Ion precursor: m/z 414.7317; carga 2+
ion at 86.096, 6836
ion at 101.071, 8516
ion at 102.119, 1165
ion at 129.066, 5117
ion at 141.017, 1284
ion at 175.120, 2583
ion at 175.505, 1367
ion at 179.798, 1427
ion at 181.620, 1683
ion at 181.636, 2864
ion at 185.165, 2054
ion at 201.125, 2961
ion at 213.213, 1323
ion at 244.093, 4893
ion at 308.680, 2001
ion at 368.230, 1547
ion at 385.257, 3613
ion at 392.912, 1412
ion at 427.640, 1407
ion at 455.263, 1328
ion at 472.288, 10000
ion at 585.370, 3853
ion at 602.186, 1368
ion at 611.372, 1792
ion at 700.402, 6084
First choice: GADLSPLR
Chance of being right: 99%
Formula: C35H61N11O12
Calculated monoisotopic mass: 827.4501 Da
Error: -1.5 ppm
Neutral mass: 827.449 Da
Labelled peaks: L/I immonium 86.096, a2 101.071, b2 129.066, y1 175.120, internal LS 201.125, b3 244.093, y3-17 368.230, y3 385.257, y4-17 455.263, y4 472.288, y5 585.370, y6 700.402

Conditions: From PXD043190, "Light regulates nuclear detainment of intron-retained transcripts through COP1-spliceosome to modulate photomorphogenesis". Sample organism: Arabidopsis thaliana. Recorded for this sample: genotype: DCS1 overexpression (YFP tag); treatment: immunoprecipitation bait DCS1 (YFP tag). Proteolysis: trypsin. Data were collected with HCD fragmentation on Orbitrap Fusion.